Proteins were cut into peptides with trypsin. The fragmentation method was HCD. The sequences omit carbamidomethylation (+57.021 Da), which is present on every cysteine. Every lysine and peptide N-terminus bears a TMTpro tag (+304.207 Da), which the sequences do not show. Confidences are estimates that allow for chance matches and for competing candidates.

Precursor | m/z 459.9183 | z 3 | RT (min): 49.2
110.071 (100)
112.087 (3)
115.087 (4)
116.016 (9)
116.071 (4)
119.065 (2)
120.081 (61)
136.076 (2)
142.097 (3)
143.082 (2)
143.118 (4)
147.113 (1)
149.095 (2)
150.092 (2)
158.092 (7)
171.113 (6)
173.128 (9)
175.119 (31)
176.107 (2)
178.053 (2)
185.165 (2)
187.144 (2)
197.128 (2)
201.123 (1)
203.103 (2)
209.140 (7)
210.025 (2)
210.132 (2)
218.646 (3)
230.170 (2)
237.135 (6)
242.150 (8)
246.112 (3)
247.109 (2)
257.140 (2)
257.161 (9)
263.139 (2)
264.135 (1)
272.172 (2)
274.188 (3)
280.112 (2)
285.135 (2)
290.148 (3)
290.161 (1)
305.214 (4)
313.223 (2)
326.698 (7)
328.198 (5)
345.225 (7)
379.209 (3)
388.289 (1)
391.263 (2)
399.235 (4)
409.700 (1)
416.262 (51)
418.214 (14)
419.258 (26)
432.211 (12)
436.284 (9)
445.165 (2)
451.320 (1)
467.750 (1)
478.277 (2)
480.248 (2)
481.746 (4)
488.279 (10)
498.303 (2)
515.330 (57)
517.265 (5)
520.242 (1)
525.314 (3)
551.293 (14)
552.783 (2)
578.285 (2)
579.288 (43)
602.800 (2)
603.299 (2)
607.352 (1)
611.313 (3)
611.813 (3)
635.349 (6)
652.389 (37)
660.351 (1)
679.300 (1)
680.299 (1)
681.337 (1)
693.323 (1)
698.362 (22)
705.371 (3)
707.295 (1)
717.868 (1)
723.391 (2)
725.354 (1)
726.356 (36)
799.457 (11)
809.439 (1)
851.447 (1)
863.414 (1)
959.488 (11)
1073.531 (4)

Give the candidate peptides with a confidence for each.
* NCFHVAAVR, probability 0.99

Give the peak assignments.
175.12 (y1); 274.19 (y2); 345.23 (y3); 416.26 (y4); 515.33 (y5); 652.39 (y6); 326.70 (y6^2); 799.46 (y7); 959.49 (y8); 480.25 (y8^2); 419.26 (b1); 579.29 (b2); 726.36 (b3); 863.41 (b4); 432.21 (b4^2); 481.75 (b5^2); 517.27 (b6^2); 552.78 (b7^2); 158.09 (y1-NH3); 257.16 (y2-NH3); 328.20 (y3-NH3); 399.24 (y4-NH3); 498.30 (y5-NH3); 391.26 (a1); 551.29 (a2); 698.36 (a3); 115.09 (internal AA-CO); 143.08 (internal AA); 143.12 (internal VA-CO); 171.11 (internal VA); 209.14 (internal HV-CO); 237.14 (internal HV); 242.15 (internal VAA); 257.14 (internal FH-CO); 285.14 (internal FH); 379.21 (internal HVAA); 445.17 (internal CFH); 110.07 (H immonium); 112.09 (R-NH3 immonium); 120.08 (F immonium); 305.21 (cleaved tag)

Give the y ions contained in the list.
y1, y2, y3, y4, y5, y6, y7 and y8.

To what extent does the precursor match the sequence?
The calculated m/z equals 459.9175; accordingly, the error equals +1.7 ppm.

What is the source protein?
N-terminal EF-hand calcium-binding protein 2 (Necab2, Q91ZP9, Mus musculus), residues 321 to 329.